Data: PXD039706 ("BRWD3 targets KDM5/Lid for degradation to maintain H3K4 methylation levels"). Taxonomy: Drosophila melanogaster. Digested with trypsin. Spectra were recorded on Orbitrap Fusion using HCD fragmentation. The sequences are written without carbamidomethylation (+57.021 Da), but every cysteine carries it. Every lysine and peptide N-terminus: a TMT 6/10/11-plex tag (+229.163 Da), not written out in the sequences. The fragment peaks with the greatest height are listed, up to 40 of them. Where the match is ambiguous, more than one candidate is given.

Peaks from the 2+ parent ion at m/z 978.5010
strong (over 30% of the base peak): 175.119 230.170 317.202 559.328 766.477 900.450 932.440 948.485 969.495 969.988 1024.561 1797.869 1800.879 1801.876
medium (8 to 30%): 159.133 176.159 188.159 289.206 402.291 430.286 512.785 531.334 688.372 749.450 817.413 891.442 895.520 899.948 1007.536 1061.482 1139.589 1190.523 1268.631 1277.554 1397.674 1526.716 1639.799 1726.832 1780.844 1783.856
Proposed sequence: SLEEEDEESFKR 99%
Formula: C78[13C]8H136N18[15N]2O31 | Monoisotopic mass: 1954.9889 Da | Mass error: -0.8 ppm | Explained intensity: 71% | Bond coverage: 10 of 11 | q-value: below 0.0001 | Organism: Drosophila melanogaster | Residues whose order the peaks leave open: F10-K11
Marked peaks: 175.119 is y1, 230.170 is tag ion, 289.206 is a1, 317.202 is b1, 402.291 is a2, 430.286 is b2, 512.785 is y6^2+, 531.334 is a3, 559.328 is b3, 688.372 is b4, 749.450 is y4-NH3, 766.477 is y4, 817.413 is b5, 891.442 is b11^2+, 895.520 is y5, 932.440 is b6, 969.495 is p-H2O^2+, 969.988 is p-NH3^2+, 1007.536 is y6-NH3, 1024.561 is y6, 1061.482 is b7, 1139.589 is y7, 1190.523 is b8, 1268.631 is y8, 1277.554 is b9, 1397.674 is y9, 1526.716 is y10, 1639.799 is y11